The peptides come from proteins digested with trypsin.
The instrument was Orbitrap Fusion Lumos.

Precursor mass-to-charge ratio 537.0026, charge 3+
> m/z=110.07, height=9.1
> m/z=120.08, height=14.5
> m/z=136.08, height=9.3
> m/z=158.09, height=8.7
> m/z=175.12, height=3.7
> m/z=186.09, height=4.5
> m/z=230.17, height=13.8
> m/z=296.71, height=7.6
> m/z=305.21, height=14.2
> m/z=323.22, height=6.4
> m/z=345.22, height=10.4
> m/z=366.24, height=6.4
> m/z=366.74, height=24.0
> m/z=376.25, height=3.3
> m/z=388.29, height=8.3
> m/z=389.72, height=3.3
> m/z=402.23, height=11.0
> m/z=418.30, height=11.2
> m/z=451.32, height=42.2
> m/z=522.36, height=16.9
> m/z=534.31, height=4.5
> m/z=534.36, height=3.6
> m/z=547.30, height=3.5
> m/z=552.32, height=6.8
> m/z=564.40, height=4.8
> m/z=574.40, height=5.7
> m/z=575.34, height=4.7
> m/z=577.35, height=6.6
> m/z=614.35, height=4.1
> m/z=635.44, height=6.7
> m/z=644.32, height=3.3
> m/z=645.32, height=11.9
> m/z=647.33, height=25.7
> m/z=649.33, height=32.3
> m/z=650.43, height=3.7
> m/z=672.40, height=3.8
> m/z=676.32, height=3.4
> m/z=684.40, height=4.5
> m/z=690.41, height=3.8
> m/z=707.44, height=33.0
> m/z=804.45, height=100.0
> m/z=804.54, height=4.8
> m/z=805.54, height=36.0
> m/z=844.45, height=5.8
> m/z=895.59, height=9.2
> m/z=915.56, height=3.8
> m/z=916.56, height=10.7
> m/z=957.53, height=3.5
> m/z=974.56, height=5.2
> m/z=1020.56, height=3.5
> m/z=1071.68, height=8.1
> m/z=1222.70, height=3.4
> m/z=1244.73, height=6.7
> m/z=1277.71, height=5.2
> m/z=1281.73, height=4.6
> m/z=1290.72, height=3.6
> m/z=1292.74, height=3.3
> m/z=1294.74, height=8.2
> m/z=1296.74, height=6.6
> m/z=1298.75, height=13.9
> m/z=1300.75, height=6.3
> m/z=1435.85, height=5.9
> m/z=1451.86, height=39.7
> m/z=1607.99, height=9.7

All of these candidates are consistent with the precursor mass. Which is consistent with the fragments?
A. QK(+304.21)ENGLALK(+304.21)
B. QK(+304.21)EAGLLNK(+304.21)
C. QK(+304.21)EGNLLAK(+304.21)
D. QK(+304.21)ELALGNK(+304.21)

Candidate A.

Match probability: 98%
Identified fragments:
451.32  y1
564.40  y2
635.44  y3
805.54  y5
690.41  b3
804.45  b4
974.56  b6
672.40  b3-H2O
844.45  b5-NH3
957.53  b6-NH3
305.21  tag ion